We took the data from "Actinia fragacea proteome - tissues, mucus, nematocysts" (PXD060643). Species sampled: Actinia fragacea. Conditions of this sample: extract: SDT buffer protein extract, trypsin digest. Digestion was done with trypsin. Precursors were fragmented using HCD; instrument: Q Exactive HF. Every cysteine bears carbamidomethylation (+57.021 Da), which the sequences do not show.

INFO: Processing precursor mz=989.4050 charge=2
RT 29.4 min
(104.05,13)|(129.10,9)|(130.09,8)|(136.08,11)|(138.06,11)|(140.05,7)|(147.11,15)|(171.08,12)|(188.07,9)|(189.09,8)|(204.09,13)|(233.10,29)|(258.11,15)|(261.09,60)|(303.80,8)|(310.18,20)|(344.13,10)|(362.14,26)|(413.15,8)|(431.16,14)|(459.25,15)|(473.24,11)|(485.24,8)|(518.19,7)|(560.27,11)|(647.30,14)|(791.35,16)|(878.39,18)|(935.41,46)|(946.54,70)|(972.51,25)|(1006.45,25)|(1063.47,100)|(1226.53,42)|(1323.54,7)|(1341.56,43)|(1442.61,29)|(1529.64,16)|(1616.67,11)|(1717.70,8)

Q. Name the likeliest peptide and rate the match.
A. METSSTN(deam)YGAGSGSSSYYK, probability 0.99

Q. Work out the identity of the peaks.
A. y11 1063.47, b2 261.09, y9 935.41, y13 1341.56, y12 1226.53, y14 1442.61, a2 233.10, b3 362.14, y10 1006.45, y2 310.18, y8 878.39, y7 791.35, y15 1529.64, y1 147.11, y5 647.30, b4-H2O 431.16, immonium M 104.05, internal TS-H2O 171.08, y3 473.24, y16 1616.67, immonium Y 136.08, y4 560.27, b3-H2O 344.13, y1-H2O 129.10, y1-NH3 130.09, internal TS 189.09, y17 1717.70, b5-H2O 518.19, y13-H2O 1323.54

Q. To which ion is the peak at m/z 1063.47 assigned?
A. At m/z 1063.47 the ion is y11, which denotes the last 11 residues (GAGSGSSSYYK), charge 1+.

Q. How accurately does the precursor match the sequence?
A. Calc. m/z 989.4046, error +0.4 ppm.